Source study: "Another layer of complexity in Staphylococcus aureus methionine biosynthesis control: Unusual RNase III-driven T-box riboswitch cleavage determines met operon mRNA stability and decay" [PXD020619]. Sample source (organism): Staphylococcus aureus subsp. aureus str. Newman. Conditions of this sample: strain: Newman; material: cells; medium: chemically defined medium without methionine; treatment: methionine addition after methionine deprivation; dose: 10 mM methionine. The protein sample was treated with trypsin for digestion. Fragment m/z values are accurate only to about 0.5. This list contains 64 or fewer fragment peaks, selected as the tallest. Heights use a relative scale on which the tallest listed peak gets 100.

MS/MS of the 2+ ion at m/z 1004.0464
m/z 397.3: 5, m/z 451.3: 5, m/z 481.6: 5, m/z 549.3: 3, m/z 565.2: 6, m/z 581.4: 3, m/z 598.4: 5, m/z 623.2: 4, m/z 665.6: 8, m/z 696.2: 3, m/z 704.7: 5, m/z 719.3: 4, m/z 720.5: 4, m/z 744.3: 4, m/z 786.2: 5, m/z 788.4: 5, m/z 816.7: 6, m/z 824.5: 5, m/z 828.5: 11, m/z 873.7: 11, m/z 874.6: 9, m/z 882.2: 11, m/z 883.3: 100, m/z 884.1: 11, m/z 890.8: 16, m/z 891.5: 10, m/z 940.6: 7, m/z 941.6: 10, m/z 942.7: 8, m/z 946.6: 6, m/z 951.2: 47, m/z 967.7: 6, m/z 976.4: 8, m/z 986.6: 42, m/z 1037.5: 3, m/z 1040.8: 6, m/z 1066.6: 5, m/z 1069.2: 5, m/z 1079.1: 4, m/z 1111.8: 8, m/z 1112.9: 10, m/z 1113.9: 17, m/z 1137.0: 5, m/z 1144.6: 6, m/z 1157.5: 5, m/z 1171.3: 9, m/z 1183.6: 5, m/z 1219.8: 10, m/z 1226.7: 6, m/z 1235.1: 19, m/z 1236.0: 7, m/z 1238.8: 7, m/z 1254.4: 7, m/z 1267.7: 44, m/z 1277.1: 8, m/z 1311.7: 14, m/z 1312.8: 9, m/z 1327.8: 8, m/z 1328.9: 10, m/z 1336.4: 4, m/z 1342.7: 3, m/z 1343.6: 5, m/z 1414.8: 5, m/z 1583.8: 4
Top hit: LEPQDIAEAVLYALTQPK(+8)
P(correct): 50%
Observed mass: 2006.078 Da
Fragment assignments: 451.3 (b4-NH3) | 565.2 (b5-H2O) | 665.6 (y6) | 828.5 (y7) | 883.3 (y16(2+)) | 941.6 (y8) | 942.7 (y8+i) | 967.7 (b9) | 1040.8 (y9) | 1066.6 (b10) | 1111.8 (y10) | 1311.7 (y12) | 1312.8 (y12+i) | 1342.7 (b12)